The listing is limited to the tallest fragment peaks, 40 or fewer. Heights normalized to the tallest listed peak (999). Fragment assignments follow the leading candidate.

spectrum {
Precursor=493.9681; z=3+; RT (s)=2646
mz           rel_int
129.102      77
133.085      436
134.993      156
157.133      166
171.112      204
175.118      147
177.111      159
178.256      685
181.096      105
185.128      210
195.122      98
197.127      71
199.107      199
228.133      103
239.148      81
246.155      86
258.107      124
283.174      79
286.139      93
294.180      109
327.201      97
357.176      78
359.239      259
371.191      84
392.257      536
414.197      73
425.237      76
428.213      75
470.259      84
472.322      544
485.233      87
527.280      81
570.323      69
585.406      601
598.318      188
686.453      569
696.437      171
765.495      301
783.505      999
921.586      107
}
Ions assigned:
ion	m/z
y1	175.118
y2	246.155
y3	359.239
y4	472.322
y5	585.406
y6	686.453
y7	783.505
y7++	392.257
b2	185.128
b4	371.191
b5	470.259
b7	598.318
y7-H2O	765.495
y9-H2O	921.586
a2	157.133
a7	570.323
internal VA	171.112
internal PT-H2O	181.096
internal VP	197.127
internal PT	199.107
internal VAG	228.133
internal AAD	258.107
internal ADV	286.139
internal VAGV	327.201
internal AADV	357.176
Proposed peptides:
  LAADVAGVPTIILAR	near certain
PTMs: none
Calculated mass: 1478.8821 Da
Error: +0.3 ppm
Intensity explained: 71%
Bonds covered: 11 of 14
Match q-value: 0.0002
Precursor neutral mass: 1478.882 Da
Residues whose order the peaks leave open: L1-A2, A3-D4, A6-G7

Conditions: Enzymatic digestion was performed using trypsin. Fragment spectra were generated by HCD and measured on Orbitrap Fusion Lumos.